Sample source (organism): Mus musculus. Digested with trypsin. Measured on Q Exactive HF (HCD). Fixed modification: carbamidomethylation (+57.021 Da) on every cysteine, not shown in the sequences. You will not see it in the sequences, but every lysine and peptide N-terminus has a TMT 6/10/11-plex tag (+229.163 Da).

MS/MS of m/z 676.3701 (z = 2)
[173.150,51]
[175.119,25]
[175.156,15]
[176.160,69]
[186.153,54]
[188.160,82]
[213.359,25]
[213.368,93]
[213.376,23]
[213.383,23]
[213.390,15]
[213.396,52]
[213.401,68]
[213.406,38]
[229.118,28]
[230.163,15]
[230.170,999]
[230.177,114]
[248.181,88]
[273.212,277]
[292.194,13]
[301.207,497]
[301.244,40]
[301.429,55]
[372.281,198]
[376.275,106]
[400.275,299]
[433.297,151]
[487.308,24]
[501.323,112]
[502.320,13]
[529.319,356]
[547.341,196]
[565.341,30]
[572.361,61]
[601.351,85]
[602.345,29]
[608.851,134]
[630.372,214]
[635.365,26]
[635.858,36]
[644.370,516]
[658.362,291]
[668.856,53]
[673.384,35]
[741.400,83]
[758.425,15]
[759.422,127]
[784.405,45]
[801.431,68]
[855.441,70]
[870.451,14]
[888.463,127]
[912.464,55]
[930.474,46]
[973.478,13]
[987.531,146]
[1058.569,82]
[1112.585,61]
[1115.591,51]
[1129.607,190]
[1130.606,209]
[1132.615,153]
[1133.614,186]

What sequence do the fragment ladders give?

The neutral mass is 1350.726 Da for the 2+ precursor at m/z 676.3701.

y ladder (C-terminus first), start = water + proton (19.018):
y1 376.275: +357.257 = K(+229.16)
y2 433.297: +57.022 = G
y3 547.341: +114.044 = N
What remains between the final y ion and the whole peptide (MH+)? 804.39 = an unresolved gap

In the b series, reading runs from the N-terminus and begins at a proton (1.007):
b1 301.207: +300.200 = A with the terminal +229.16
b2 400.275: +99.068 = V
b3 529.319: +129.044 = E
b4 658.362: +129.043 = E

Given the precursor mass, the b ion at 658.362 and the y ion at 547.341 break bonds that are 147.04 apart: M(+15.99)

The spectrum matches AVEEM[Oxidation]NGK, whose calculated mass is 1350.722 Da.

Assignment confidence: near certain
Identified fragments: 230.170 -> intact tag, 273.212 -> a1, 301.207 -> b1, 372.281 -> a2, 376.275 -> y1, 400.275 -> b2, 433.297 -> y2, 501.323 -> a3, 529.319 -> b3, 547.341 -> y3, 644.370 -> precursor-CH4SO++, 658.362 -> b4, 741.400 -> b5-CH4SO, 759.422 -> y5-CH4SO, 855.441 -> b6-CH4SO, 888.463 -> y6-CH4SO, 912.464 -> b7-CH4SO, 987.531 -> y7-CH4SO